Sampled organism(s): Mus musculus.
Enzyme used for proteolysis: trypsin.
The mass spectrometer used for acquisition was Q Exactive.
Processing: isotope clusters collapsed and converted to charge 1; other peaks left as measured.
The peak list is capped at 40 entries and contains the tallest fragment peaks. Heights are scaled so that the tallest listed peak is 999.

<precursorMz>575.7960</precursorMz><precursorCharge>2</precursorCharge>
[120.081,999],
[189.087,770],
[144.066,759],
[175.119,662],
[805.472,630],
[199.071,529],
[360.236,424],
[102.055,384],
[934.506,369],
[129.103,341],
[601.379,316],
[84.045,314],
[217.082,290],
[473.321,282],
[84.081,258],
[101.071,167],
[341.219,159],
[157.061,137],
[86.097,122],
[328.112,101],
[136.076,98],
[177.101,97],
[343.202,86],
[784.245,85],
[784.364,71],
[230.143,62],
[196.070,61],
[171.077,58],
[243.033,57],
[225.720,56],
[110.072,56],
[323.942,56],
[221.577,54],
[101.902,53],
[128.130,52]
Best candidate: DTEGFQIGKR (0.99)
PTMs: none; Mass error: -0.3 ppm; Share of listed intensity explained: 73%; Bond coverage: 6 of 9; From protein: Short/branched chain specific acyl-CoA dehydrogenase, mitochondrial (Acadsb, Q9DBL1); Position in protein: 240-249; Organism: Mus musculus
Assigned peaks: [(84.045, "immonium E-H2O"), (84.081, "immonium K-NH3"), (86.097, "immonium L/I"), (101.071, "immonium Q"), (102.055, "immonium E"), (120.081, "immonium F"), (175.119, "y1"), (189.087, "a2"), (199.071, "b2-H2O"), (217.082, "b2"), (328.112, "b3-H2O"), (360.236, "y3"), (473.321, "y4"), (601.379, "y5"), (805.472, "y7"), (934.506, "y8")]